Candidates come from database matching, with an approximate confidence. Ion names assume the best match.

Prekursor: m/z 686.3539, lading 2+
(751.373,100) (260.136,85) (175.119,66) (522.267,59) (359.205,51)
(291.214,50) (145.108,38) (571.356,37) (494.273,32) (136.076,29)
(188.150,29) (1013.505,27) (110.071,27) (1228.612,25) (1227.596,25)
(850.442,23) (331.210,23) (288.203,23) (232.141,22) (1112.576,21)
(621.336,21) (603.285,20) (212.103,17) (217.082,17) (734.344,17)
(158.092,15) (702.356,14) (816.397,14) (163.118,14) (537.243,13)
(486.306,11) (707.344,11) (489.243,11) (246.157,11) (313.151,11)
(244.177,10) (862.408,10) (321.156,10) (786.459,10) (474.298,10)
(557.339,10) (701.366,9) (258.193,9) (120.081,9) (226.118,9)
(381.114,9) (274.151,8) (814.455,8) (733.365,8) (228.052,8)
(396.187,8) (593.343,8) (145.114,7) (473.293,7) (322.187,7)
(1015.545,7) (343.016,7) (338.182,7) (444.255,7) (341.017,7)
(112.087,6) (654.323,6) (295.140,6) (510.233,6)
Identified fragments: imm(R-NH3) (112.09); imm(Y) (136.08); intact tag (145.11); y1-NH3 (158.09); y1 (175.12); internal PN (212.10); a1 (232.14); b1 (260.14); internal PNT-H2O (295.14); internal PNT (313.15); y2-NH3 (321.16); a2 (331.21); y2 (338.18); b2 (359.21); a3 (494.27); b3 (522.27); a4 (593.34); b4 (621.34); y5 (654.32); y6-H2O (733.37); y6-NH3 (734.34); y6 (751.37); y7 (850.44); y8 (1013.51); y9 (1112.58)
Possible identities:
1. (+144.10)-DVYVPNTTYR	99%
PTMs: an iTRAQ 4-plex tag on the N-terminus
Elemental formula: C59[13C]3H94N15[15N]O19
Precursor mass error: -1.4 ppm
Intensity explained: 57%
Bonds covered: 7 of 9
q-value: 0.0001
Organism: Mus musculus
Observed mass: 1370.693 Da
Order not fixed by the main ion series: N6-T8

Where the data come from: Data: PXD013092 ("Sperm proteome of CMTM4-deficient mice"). Taxonomy: Mus musculus. Sample details: material: sperm; itraq mix: Cmtm4 knockout and wild type. The digestion used trypsin. The data come from Q Exactive.